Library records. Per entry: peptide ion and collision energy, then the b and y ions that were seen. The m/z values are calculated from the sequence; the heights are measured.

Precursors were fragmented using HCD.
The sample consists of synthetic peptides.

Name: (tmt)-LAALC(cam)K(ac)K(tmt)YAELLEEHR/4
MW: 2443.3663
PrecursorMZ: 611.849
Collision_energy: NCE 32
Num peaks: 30
156.593 2 y2++
175.119 7 y1+
312.178 16 y2+
342.177 7 y5++
398.719 8 y6++
414.291 12 b2+
429.274 46 b7+++
441.220 30 y3+
463.241 4 y7++
464.778 4 b6++
483.628 9 b8+++
485.328 80 b3+
507.307 7 b9+++
570.263 94 y4+
580.291 9 y9++
598.413 87 b4+
643.407 100 b7++
683.347 100 y5+
724.939 32 b8++
758.443 16 b5+
758.920 19 y10++
760.457 18 b9++
796.431 68 y6+
824.978 58 b10++
843.972 12 y11++
881.521 27 b11++
923.988 9 y12++
925.474 35 y7+
996.511 16 y8+
1159.574 11 y9+

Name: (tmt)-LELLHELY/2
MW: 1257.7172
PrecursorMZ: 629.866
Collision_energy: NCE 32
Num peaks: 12
182.081 5 y1+
295.165 2 y2+
343.254 2 b1+
418.266 62 b5++
472.297 7 b2+
482.787 100 b6++
539.329 20 b7++
561.267 4 y4+
585.381 19 b3+
698.465 64 b4+
835.524 6 b5+
964.567 2 b6+

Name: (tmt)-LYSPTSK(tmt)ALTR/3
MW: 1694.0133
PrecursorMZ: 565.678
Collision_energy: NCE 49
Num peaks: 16
175.119 94 y1+
276.167 15 y2+
343.254 100 b1+
389.251 8 y3+
452.793 3 y6++
460.288 15 y4+
506.318 70 b2+
551.843 10 y8++
593.350 68 b3+
595.359 10 y9++
618.374 15 b7++
676.890 6 y10++
791.450 6 b5+
878.482 5 b6+
1102.678 11 y8+
1189.710 5 y9+

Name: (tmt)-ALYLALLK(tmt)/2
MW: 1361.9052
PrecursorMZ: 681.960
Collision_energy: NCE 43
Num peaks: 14
301.207 100 b1+
376.276 68 y1+
414.291 85 b2+
489.360 41 y2+
577.355 75 b3+
602.444 27 y3+
673.481 34 y4+
690.439 53 b4+
761.476 54 b5+
786.565 16 y5+
874.560 20 b6+
949.628 12 y6+
987.644 4 b7+
1062.712 5 y7+

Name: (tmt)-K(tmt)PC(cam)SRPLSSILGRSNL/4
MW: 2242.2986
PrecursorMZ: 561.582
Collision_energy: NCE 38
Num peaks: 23
132.102 14 y1+
294.218 95 b1++
363.220 23 b5+++
422.759 23 b3++
462.276 5 b8+++
466.275 18 b4++
467.272 9 y13+++
491.287 14 b9+++
528.981 23 b10+++
530.311 14 y10++
544.326 14 b5++
546.299 55 y5+
566.676 18 b11+++
585.683 23 b12+++
587.428 23 b1+
659.383 100 y6+
700.404 18 y13++
736.426 18 b9++
792.968 18 b10++
828.946 55 y15++
859.500 9 y8+
946.532 14 y9+
1156.668 14 y11+

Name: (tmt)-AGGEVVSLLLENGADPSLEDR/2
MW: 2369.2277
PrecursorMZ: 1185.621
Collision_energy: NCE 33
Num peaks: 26
175.119 12 y1+
290.146 5 y2+
301.207 4 b1+
358.229 2 b2+
415.250 2 b3+
419.188 1 y3+
532.273 1 y4+
544.293 10 b4+
643.361 10 b5+
716.357 100 y6+
742.430 12 b6+
829.462 7 b7+
831.384 2 y7+
942.546 8 b8+
959.443 2 y9+
1055.630 10 b9+
1073.486 4 y10+
1168.714 6 b10+
1202.528 2 y11+
1297.756 4 b11+
1315.612 3 y12+
1411.799 1 b12+
1428.697 2 y13+
1539.858 1 b14+
1628.813 2 y15+
1654.885 11 b15+

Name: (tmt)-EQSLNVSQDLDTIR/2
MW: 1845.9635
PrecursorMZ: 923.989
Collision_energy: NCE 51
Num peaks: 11
175.119 100 y1+
288.203 14 y2+
359.213 78 b1+
389.251 46 y3+
487.271 55 b2+
504.278 4 y4+
574.303 52 b3+
617.362 11 y5+
687.387 18 b4+
801.430 26 b5+
900.499 2 b6+

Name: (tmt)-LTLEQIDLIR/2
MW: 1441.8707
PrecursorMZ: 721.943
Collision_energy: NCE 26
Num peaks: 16
175.119 40 y1+
288.203 3 y2+
343.254 48 b1+
401.287 100 y3+
444.302 13 b2+
516.314 4 y4+
629.398 2 y5+
686.429 26 b4+
757.457 18 y6+
814.487 10 b5+
886.499 9 y7+
927.571 7 b6+
1042.598 68 b7+
1100.631 28 y9+
1155.682 16 b8+
1268.766 15 b9+

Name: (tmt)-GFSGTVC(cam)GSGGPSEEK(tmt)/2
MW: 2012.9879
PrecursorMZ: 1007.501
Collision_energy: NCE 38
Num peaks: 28
287.192 72 b1+
376.276 88 y1+
434.260 56 b2+
505.318 56 y2+
521.292 45 b3+
578.314 50 b4+
634.361 21 y3+
679.361 100 b5+
721.393 8 y4+
778.430 43 b6+
818.446 41 y5+
875.467 25 y6+
932.489 33 y7+
938.460 27 b7+
995.482 18 b8+
1019.521 14 y8+
1076.542 26 y9+
1082.514 23 b9+
1139.535 18 b10+
1196.557 23 b11+
1236.573 27 y10+
1335.641 10 y11+
1380.641 5 b13+
1436.689 3 y12+
1493.710 4 y13+
1509.684 6 b14+
1580.742 5 y14+
1638.727 4 b15+

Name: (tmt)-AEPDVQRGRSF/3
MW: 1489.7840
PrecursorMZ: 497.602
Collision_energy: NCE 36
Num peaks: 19
166.086 6 y1+
253.118 5 y2+
301.207 13 b1+
311.675 1 y5++
375.704 1 y6++
409.219 1 y3+
425.238 58 y7++
430.250 69 b2+
466.241 12 y4+
513.282 1 b7++
527.303 3 b3+
531.278 21 y9++
541.793 2 b8++
595.799 7 y10++
622.342 1 y5+
642.330 100 b4+
741.398 5 b5+
849.469 1 y7+
869.457 1 b6+

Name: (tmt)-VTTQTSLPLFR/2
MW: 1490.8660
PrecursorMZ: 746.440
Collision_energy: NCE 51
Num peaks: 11
175.119 100 y1+
322.187 12 y2+
329.239 88 b1+
430.286 49 b2+
435.271 6 y3+
531.334 43 b3+
532.324 29 y4+
659.393 39 b4+
732.440 20 y6+
760.440 20 b5+
847.472 10 b6+

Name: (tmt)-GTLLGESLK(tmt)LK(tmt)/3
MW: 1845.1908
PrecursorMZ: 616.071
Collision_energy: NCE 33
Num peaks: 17
287.192 12 b1+
376.276 53 y1+
388.239 20 b2+
423.812 26 y3++
480.355 20 y4++
489.360 38 y2+
501.323 29 b3+
523.871 100 y5++
588.392 12 y6++
614.407 34 b4+
671.429 14 b5+
673.445 38 y8++
679.426 73 b9++
729.987 24 y9++
735.968 45 b10++
780.510 16 y10++
800.472 33 b6+

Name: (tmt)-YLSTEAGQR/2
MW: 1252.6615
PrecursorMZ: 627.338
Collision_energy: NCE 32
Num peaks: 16
175.119 74 y1+
303.178 5 y2+
360.199 8 y3+
393.234 67 b1+
431.236 98 y4+
506.318 37 b2+
560.279 6 y5+
593.350 23 b3+
661.326 10 y6+
694.397 22 b4+
748.358 42 y7+
823.440 100 b5+
861.442 58 y8+
894.477 40 b6+
951.498 29 b7+
1079.557 35 b8+